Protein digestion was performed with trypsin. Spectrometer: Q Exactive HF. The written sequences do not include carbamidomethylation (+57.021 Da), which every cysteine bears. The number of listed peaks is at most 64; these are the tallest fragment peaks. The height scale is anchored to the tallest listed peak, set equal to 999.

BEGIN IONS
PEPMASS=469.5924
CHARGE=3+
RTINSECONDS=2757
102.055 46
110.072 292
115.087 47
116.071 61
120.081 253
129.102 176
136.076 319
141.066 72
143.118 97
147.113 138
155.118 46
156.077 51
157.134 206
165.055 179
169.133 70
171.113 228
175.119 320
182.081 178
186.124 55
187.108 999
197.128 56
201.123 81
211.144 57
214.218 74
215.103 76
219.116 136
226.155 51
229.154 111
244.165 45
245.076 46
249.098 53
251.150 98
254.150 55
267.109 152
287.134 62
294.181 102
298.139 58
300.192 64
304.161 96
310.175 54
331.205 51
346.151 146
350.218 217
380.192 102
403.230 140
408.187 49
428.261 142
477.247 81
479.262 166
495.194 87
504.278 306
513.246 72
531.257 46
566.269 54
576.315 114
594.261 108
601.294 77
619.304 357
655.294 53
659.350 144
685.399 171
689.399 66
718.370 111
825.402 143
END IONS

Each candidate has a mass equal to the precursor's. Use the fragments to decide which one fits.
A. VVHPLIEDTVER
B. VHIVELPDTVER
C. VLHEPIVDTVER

It's C: VLHEPIVDTVER.

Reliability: very high
Ions assigned:
619.304 y5
175.119 y1
504.278 y4
110.072 imm. H
350.218 b3
479.262 b4
403.230 y3
576.315 b5
718.370 y6
380.192 internal LHE
304.161 y2
477.247 internal LHEP
601.294 y5-H2O
689.399 b6
287.134 y2-NH3
102.055 imm. E